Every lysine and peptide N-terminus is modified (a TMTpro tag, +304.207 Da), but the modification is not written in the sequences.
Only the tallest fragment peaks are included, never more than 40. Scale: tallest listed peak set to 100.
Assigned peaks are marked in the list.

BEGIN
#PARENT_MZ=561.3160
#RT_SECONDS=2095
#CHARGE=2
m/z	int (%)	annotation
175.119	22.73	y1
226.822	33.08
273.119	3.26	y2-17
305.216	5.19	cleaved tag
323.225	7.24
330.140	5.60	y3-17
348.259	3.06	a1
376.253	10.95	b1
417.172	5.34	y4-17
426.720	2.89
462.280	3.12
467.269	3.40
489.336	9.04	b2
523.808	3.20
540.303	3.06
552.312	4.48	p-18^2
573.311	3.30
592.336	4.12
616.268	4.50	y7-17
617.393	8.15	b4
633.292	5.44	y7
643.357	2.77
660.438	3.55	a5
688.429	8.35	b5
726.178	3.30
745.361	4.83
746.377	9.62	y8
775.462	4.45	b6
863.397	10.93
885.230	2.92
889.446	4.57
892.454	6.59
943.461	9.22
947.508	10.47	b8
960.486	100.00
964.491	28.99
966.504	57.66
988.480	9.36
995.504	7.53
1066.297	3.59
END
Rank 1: ALAGASGDR (prob. 0.99)
Modified residues: only the fixed ones; Formula: C40[13C]7H81N13[15N]2O16; Theoretical neutral mass: 1120.6161 Da; Matched intensity: 28%; Cleavages seen: 6 of 8

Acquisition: For digestion, trypsin was used. Instrument of acquisition: Orbitrap Fusion Lumos.